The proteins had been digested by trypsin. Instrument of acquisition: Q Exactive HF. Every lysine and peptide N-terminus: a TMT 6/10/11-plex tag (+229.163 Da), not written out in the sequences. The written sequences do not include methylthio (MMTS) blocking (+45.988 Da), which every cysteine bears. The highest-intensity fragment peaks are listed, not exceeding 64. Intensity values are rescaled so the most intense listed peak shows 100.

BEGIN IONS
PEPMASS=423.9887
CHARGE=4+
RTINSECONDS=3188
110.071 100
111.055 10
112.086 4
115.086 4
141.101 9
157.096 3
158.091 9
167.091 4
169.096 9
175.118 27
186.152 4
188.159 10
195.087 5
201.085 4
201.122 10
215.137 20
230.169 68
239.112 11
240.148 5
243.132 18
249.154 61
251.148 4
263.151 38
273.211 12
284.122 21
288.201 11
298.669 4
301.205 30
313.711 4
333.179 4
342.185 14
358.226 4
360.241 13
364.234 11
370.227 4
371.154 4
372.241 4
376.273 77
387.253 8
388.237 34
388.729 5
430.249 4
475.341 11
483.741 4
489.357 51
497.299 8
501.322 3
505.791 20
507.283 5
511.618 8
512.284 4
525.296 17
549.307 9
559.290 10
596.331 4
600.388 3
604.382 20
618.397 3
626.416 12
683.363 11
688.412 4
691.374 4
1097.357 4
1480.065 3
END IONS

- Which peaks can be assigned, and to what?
  y1 +K at 376.273 | y2 +L at 489.357 | y3 +H at 626.416 | y3^2 at 313.711 | y4^2 +T at 364.234 | y7^2 +PAD at 505.791 | y8^2 +S at 549.307 | b1 +A at 301.205 | b2 +S at 388.237 | b3 +H at 525.296 | b3^2 at 263.151 | b4 +A at 596.331 | b4^2 at 298.669 | b5 +S at 683.363 | b5^2 at 342.185 | b8^2 +PAD at 483.741 | b2-H2O at 370.227 | b3-H2O at 507.283 | b5-H2O^2 at 333.179 | a1 at 273.211 | a2 at 360.241 | a3 at 497.299 | PA-CO internal at 141.101 | PA internal at 169.096 | TH internal at 239.112 | HL internal at 251.148 | PAD internal at 284.122 | SPAD internal at 371.154 | immonium H at 110.071 | intact tag at 230.169

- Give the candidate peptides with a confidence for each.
  ASHASPADTHLK
Estimated confidence: 0.99

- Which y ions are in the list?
  y1, y2, y3, y4, y7 and y8.